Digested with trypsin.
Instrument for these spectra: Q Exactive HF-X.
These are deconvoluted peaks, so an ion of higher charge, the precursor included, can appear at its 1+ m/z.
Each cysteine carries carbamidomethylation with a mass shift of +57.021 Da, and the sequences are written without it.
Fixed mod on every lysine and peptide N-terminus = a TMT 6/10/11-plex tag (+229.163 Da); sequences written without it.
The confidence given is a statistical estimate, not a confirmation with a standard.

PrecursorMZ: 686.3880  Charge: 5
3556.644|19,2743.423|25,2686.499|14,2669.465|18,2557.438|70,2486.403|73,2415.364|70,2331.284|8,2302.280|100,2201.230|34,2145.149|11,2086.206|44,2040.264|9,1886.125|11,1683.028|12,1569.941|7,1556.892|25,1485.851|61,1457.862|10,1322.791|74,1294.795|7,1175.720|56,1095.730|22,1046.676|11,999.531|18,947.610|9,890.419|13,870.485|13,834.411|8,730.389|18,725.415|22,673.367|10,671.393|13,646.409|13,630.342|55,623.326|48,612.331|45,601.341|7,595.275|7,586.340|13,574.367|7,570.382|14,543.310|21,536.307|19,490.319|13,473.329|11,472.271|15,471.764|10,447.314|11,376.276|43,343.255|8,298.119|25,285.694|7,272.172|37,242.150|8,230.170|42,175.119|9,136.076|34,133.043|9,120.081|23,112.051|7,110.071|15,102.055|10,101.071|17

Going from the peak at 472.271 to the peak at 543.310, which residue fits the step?
The residue mass of alanine (A) is 71.037, which matches the gap of 71.039.

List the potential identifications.
1. QNASLQAAITDAEQRGELALKDAQAK (prob. 99%)

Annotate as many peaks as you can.
101.071 is Q immonium, 102.055 is E immonium, 230.170 is whole tag, 242.150 is internal LQ, 376.276 is y(1), 447.314 is y(2), 472.271 is b(2), 543.310 is b(3), 612.331 is b(4)-H2O, 630.342 is b(4), 646.409 is y(4), 725.415 is b(5)-H2O, 1886.125 is y(13), 2086.206 is y(15), 2201.230 is y(16), 2302.280 is y(17), 2415.364 is y(18), 2486.403 is y(19), 2557.438 is y(20)

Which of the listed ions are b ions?
b2, b3 and b4.

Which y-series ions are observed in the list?
y1, y2, y4, y13, y15, y16, y17, y18, y19 and y20.